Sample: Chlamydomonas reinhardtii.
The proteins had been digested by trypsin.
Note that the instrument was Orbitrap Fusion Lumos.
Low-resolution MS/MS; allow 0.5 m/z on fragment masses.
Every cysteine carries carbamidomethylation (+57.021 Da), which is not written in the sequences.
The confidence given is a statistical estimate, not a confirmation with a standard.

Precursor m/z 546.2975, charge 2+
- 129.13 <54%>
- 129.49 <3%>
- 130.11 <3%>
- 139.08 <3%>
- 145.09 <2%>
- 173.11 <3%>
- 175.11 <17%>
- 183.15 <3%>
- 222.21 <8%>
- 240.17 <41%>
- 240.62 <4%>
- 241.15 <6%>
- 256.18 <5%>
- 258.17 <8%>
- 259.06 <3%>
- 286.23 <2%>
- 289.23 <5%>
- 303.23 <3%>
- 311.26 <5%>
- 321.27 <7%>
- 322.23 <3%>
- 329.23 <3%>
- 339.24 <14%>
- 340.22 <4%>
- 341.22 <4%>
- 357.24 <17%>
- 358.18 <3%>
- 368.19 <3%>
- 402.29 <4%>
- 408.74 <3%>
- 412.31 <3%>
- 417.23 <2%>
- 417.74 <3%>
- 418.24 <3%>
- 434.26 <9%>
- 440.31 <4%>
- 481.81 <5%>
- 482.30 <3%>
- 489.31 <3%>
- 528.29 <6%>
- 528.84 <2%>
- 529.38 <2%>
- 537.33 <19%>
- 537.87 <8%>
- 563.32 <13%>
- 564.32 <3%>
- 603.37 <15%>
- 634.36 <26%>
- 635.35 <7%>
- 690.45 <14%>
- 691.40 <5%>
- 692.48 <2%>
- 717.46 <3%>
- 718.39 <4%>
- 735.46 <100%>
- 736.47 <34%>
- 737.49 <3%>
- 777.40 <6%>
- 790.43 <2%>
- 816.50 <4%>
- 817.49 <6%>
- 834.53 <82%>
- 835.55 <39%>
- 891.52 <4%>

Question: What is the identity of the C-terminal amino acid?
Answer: R, arginine.

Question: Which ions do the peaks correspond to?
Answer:
y1: 175.11
b2-18: 240.17
b2: 258.17
y2-17: 286.23
y2: 303.23
a3: 329.23
b3-18: 339.24
b3: 357.24
b3 iso1: 358.18
y6^2: 368.19
y3-17: 417.23
y7^2: 417.74
y3: 434.26
b4-18: 440.31
y8^2: 481.81
p-18^2: 537.33
y4: 563.32
y4 iso1: 564.32
y5: 634.36
y5 iso1: 635.35
y6-18: 717.46
y6-17: 718.39
y6: 735.46
y6 iso1: 736.47
y7-18: 816.50
y7-17: 817.49
y7: 834.53
y7 iso1: 835.55

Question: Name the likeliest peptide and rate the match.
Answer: EKVTAEMKR - 99%

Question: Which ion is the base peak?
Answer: The ion y6 accounts for m/z 735.46: the last 6 residues (TAEMKR), charge 1+.

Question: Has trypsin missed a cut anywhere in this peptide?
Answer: Count: 2. Location: after K2 and K8.

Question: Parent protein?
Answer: Translation initiation factor IF-2, chloroplastic (CHLRE_07g341850v5, A0A2K3DKN2), residues 321 to 329.

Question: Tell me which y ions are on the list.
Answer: y1, y2, y3, y4, y5, y6, y7 and y8.